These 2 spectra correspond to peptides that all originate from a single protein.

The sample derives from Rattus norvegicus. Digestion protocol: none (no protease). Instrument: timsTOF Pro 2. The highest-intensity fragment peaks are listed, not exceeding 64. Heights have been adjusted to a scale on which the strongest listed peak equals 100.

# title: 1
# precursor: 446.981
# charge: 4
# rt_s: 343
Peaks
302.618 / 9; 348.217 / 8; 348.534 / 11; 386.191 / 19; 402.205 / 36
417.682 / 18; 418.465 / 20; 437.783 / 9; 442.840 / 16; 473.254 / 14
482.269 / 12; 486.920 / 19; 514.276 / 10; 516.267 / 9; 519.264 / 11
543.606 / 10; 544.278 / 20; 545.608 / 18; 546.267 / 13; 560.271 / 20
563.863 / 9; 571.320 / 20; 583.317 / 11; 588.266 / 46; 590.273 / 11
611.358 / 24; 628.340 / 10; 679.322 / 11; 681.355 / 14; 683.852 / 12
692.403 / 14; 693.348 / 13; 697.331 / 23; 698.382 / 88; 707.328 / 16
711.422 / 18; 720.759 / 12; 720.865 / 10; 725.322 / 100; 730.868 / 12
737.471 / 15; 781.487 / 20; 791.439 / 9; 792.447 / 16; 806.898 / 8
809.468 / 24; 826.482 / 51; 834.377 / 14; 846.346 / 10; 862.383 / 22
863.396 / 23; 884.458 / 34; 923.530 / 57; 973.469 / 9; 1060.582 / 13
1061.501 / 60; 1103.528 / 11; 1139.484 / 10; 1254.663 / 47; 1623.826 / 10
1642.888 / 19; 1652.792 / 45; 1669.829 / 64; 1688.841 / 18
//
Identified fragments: 402.205 b4 | 486.920 b13 3+ | 519.264 b14 3+ | 543.606 y15 3+ | 560.271 a6 | 588.266 b6 | 611.358 y5 | 681.355 y6-NH3 | 683.852 y12-NH3 2+ | 697.331 a7 | 698.382 y6 | 720.865 y13 2+ | 725.322 b7 | 809.468 y7-NH3 | 826.482 y7 | 834.377 a8 | 862.383 b8 | 863.396 b8 iso1 | 923.530 y8 | 1060.582 y9 | 1254.663 y11 | 1652.792 b15-NH3 | 1669.829 b15
Proposed sequence: RTSGEGHHPKSKRPNP (very high)

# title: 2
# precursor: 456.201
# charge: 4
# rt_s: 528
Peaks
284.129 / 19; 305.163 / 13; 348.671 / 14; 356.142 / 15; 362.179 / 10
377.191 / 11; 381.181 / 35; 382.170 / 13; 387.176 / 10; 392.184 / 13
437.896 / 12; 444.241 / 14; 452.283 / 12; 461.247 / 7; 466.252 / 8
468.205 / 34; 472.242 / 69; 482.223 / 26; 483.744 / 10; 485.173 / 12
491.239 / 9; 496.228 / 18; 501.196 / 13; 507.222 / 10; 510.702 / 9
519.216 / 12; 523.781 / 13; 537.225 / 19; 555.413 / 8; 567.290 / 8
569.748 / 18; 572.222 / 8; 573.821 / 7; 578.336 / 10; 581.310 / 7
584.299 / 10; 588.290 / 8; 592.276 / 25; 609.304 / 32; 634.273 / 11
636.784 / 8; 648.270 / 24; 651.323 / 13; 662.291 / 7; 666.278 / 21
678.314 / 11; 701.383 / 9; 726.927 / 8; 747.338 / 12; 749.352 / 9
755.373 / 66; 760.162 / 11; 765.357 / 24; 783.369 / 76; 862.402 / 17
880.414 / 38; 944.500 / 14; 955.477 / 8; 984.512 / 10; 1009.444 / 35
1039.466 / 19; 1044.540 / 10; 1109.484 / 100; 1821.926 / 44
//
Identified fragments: 284.129 y2 | 305.163 b5 2+ | 348.671 b6 2+ | 356.142 internal PEE | 381.181 y3 | 392.184 b7 2+ | 468.205 y4 | 472.242 b4 | 485.173 internal PEEE | 496.228 b9-H2O 2+ | 537.225 y5-H2O | 569.748 b10 2+ | 581.310 a5 | 592.276 b5-NH3 | 609.304 b5 | 634.273 b11 2+ | 666.278 y6-H2O | 678.314 b6-H2O | 755.373 a7 | 765.357 b7-H2O | 783.369 b7 | 862.402 b8-H2O | 880.414 b8 | 1009.444 b9
Proposed sequence: RVSEHSSPEEESSPHQ (very high)

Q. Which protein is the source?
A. Protein phosphatase 1 regulatory subunit 1B (Ppp1r1b, Q6J4I0).

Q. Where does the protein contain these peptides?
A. RVSEHSSPEEESSPHQ (40-55), RTSGEGHHPKSKRPNP (56-71).

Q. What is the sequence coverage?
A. Together they cover 32 out of 205 residues (16%).